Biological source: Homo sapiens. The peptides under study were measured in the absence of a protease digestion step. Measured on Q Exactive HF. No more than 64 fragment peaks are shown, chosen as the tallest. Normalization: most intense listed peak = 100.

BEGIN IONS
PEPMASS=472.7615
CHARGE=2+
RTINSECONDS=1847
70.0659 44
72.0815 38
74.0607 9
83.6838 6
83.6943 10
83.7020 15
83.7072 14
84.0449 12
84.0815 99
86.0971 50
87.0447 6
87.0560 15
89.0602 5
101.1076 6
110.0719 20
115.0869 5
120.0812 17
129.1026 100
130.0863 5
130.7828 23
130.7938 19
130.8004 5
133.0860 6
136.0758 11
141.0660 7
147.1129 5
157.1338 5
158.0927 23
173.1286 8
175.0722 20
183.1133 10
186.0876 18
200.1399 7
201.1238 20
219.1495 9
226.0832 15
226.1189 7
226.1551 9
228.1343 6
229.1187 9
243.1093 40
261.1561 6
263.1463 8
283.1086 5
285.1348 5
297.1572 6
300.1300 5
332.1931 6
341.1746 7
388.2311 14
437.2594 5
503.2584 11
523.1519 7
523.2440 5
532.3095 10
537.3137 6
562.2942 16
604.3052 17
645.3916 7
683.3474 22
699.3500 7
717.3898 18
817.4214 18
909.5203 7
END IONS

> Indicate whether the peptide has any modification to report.
No, none.

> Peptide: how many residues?
A total of 9 residues.

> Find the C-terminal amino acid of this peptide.
Lysine (K).

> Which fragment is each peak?
147.11 is y1, 261.16 is y2, 332.19 is y3, 532.31 is y5, 645.39 is y6, 186.09 is b2, 300.13 is b3, 129.10 is y1-H2O, 130.09 is y1-NH3, 87.06 is a1, 158.09 is a2, 84.08 is immonium K-NH3, 86.10 is immonium L/I, 101.11 is immonium K

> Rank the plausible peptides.
1) NANISIANK (confidence 0.99)